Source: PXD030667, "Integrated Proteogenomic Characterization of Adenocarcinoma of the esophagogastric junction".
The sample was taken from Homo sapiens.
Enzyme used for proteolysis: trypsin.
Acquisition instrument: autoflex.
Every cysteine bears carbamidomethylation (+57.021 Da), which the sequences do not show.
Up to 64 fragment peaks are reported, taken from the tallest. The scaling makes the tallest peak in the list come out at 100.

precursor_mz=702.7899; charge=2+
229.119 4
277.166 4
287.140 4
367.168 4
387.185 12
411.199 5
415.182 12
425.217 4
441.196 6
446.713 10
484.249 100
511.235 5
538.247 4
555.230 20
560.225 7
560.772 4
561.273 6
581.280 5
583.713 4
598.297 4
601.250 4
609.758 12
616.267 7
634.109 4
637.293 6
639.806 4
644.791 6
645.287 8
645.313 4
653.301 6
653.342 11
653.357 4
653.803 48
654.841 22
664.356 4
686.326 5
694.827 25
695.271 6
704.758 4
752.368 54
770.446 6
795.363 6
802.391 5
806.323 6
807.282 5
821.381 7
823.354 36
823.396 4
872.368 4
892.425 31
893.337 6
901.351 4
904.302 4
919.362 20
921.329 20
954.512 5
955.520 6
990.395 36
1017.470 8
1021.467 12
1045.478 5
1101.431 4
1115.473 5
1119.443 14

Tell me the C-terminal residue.
It is arginine (R).

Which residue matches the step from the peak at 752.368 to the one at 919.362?
Gap of 166.994 observed, consistent with residue mass 166.998 for serine (S) with phosphorylation.

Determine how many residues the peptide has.
A total of 13 residues.

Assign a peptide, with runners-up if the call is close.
{"ADVEAS(+79.97)PGNPPDR": "firm, 99%"}

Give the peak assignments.
ion	m/z
y4	484.249
y5	598.297
y7	752.368
y8	919.362
y9	990.395
y10	1119.443
y10++	560.225
y11++	609.758
b4	415.182
b8	807.282
b9	921.329
y8-H3PO4	821.381
y8-H2O	901.351
y8-H3PO4++	411.199
y9-H3PO4	892.425
y9-H3PO4++	446.713
y10-H3PO4	1021.467
y10-H2O	1101.431
y10-H3PO4++	511.235
y11-H3PO4++	560.772
y11-NH3++	601.250
b9-H3PO4	823.354
b9-NH3	904.302
b11-H3PO4	1017.470
a4	387.185
a9	893.337
p-H3PO4++	653.803
internal-VE	229.119
y11-H3PO4++ isotope	561.273

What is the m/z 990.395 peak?
m/z 990.395 is labelled y9, which refers to the last 9 residues (ASPGNPPDR), charge 1+.